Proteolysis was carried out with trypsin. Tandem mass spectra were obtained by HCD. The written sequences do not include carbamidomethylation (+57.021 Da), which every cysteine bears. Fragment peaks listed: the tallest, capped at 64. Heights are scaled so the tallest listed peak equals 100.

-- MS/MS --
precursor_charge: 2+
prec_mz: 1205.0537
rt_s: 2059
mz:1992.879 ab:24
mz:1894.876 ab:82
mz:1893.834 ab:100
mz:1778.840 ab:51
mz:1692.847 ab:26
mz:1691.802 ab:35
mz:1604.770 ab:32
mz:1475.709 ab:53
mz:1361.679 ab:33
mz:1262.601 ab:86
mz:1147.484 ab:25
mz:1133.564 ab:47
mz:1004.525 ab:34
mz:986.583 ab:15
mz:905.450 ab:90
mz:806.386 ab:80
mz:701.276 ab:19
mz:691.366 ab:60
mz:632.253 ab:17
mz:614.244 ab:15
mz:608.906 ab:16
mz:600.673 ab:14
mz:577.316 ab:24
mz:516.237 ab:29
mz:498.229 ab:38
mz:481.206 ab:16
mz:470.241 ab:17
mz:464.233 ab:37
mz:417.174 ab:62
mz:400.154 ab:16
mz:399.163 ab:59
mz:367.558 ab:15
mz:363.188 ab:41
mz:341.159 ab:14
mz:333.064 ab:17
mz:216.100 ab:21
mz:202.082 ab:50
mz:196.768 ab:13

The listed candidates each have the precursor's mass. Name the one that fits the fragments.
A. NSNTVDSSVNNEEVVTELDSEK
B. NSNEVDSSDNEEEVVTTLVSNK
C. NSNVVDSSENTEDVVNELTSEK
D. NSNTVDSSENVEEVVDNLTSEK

It's D: NSNTVDSSENVEEVVDNLTSEK. Series b and y, matched ions: 8 for A, 1 for B, 7 for C and 19 for D.

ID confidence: high, 99%
Explained peaks: y(17) (1893.834), y(8) (905.450), y(11) (1262.601), y(7) (806.386), b(4) (417.174), y(6) (691.366), b(4)-H2O (399.163), y(13) (1475.709), y(16) (1778.840), b(2) (202.082), y(10) (1133.564), y(3) (363.188), b(5)-H2O (498.229), y(4) (464.233), y(15) (1691.802), y(9) (1004.525), y(12) (1361.679), y(14) (1604.770), b(5) (516.237), b(11) (1147.484), y(5) (577.316), b(7)-NH3 (701.276), b(4)-NH3 (400.154), b(6)-NH3 (614.244)